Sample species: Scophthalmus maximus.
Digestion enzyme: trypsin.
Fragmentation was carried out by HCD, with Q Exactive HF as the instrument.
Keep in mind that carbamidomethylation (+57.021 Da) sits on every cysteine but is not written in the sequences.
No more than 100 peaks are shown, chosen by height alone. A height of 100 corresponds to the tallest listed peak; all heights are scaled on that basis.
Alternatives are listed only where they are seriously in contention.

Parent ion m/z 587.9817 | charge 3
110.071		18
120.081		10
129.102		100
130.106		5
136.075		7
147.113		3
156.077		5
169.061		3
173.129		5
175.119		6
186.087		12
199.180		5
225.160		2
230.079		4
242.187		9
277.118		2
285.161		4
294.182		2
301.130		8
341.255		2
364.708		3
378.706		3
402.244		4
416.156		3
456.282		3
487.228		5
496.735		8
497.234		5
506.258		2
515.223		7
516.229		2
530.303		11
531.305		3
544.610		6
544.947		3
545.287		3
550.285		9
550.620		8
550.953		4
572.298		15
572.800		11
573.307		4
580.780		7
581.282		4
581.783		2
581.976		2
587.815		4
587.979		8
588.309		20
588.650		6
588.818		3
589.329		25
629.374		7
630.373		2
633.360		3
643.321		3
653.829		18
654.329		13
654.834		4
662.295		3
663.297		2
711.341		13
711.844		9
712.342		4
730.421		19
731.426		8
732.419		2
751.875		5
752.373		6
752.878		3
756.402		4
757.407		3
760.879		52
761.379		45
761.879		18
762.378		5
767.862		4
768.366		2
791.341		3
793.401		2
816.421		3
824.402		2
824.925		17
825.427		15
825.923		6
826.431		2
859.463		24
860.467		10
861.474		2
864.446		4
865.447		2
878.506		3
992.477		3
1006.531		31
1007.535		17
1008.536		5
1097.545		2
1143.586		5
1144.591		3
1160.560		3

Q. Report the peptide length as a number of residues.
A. 14 residues long.

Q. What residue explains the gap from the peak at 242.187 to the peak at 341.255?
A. The distance between the peaks is 99.068, which fits the residue mass of valine (V), 99.068.

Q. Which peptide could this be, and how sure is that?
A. LKVDYHFETVQNLR
Assignment confidence: 99%

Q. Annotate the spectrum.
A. [(110.071, "imm(H)"), (120.081, "imm(F)"), (136.075, "imm(Y)"), (175.119, "y1"), (225.160, "b2-NH3"), (242.187, "b2"), (277.118, "FE internal"), (301.130, "YH internal"), (341.255, "b3"), (378.706, "b6 2+"), (402.244, "y3"), (416.156, "DYH internal"), (456.282, "b4"), (506.258, "KVDY internal"), (515.223, "VDYH internal"), (516.229, "VDYH internal 13C"), (530.303, "y4"), (531.305, "y4 13C"), (550.285, "y13 3+"), (550.620, "y13 3+ 13C"), (550.953, "y13 3+ 13C2"), (572.298, "y9 2+"), (572.800, "y9 2+ 13C"), (581.976, "precursor-H2O 3+"), (587.979, "precursor 3+"), (629.374, "y5"), (630.373, "y5 13C"), (653.829, "y10 2+"), (654.329, "y10 2+ 13C"), (654.834, "y10 2+ 13C2"), (711.341, "y11 2+"), (711.844, "y11 2+ 13C"), (712.342, "y11 2+ 13C2"), (730.421, "y6"), (731.426, "y6 13C"), (751.875, "y12-H2O 2+"), (752.373, "y12-H2O 2+ 13C"), (752.878, "y12-H2O 2+ 13C2"), (756.402, "b6"), (757.407, "b6 13C"), (760.879, "y12 2+"), (761.379, "y12 2+ 13C"), (761.879, "y12 2+ 13C2"), (762.378, "y12 2+ 13C3"), (824.925, "y13 2+"), (825.427, "y13 2+ 13C"), (825.923, "y13 2+ 13C2"), (826.431, "y13 2+ 13C3"), (859.463, "y7"), (860.467, "y7 13C"), (861.474, "y7 13C2"), (1006.531, "y8"), (1007.535, "y8 13C"), (1008.536, "y8 13C2"), (1143.586, "y9"), (1144.591, "y9 13C")]